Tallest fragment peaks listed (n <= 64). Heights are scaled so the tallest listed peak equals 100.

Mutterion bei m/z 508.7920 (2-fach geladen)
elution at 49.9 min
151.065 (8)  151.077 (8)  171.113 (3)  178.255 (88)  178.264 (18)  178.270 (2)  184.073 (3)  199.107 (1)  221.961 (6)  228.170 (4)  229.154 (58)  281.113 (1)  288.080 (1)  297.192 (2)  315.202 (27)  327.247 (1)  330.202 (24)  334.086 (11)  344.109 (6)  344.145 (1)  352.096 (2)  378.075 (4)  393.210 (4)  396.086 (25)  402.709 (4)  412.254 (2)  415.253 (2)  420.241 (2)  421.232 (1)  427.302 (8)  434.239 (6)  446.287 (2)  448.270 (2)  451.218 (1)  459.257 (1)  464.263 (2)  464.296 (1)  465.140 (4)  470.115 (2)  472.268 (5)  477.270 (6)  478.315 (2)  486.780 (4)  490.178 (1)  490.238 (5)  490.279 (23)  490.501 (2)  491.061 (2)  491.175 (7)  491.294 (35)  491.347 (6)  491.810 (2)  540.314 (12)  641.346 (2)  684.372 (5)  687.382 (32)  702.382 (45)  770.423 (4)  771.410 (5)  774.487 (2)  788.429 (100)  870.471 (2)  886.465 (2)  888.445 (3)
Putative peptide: KVSPGAFTPL
How sure: high
Mods: none
Formula: C48H77N11O13
Precursor error: -0.8 ppm
Backbone bonds with an ion: 6 of 9
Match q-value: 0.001
Source protein: Decorin (DCN, P07585)
Position in protein: 119-128
Fragment annotation:
151.065 (8)[?]  151.077 (8)[?]  171.113 (3)[internal-TP-CO]  178.255 (88)[?]  178.264 (18)[?]  178.270 (2)[?]  184.073 (3)[?]  199.107 (1)[internal-TP]  221.961 (6)[?]  228.170 (4)[b2+]  229.154 (58)[y2+]  281.113 (1)[?]  288.080 (1)[?]  297.192 (2)[b3-H2O+]  315.202 (27)[b3+]  327.247 (1)[?]  330.202 (24)[y3+]  334.086 (11)[?]  344.109 (6)[?]  344.145 (1)[?]  352.096 (2)[?]  378.075 (4)[?]  393.210 (4)[?]  396.086 (25)[?]  402.709 (4)[?]  412.254 (2)[b4+]  415.253 (2)[?]  420.241 (2)[?]  421.232 (1)[?]  427.302 (8)[?]  434.239 (6)[b9-H2O++]  446.287 (2)[?]  448.270 (2)[?]  451.218 (1)[?]  459.257 (1)[y4-H2O+]  464.263 (2)[?]  464.296 (1)[?]  465.140 (4)[?]  470.115 (2)[?]  472.268 (5)[?]  477.270 (6)[y4+]  478.315 (2)[?]  486.780 (4)[?]  490.178 (1)[?]  490.238 (5)[?]  490.279 (23)[?]  490.501 (2)[?]  491.061 (2)[?]  491.175 (7)[?]  491.294 (35)[?]  491.347 (6)[?]  491.810 (2)[?]  540.314 (12)[b6+]  641.346 (2)[?]  684.372 (5)[y7-H2O+]  687.382 (32)[b7+]  702.382 (45)[y7+]  770.423 (4)[b8-H2O+]  771.410 (5)[b8-NH3+]  774.487 (2)[?]  788.429 (100)[b8+]  870.471 (2)[y9-H2O+]  886.465 (2)[?]  888.445 (3)[?]

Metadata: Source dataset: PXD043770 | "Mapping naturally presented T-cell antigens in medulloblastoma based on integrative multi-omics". Organism of origin: Homo sapiens. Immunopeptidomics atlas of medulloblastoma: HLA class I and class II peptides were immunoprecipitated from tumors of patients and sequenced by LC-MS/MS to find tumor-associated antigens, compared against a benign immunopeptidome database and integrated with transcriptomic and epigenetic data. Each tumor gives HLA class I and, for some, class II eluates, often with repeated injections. Experimental condition: material: brain tumor tissue; clinical group: medulloblastoma; extract: HLA class I immunoprecipitation (W6/32). Data were acquired on peptides that had not been treated with a protease. For these measurements the instrument was Orbitrap Fusion Lumos and fragmentation was done by CID.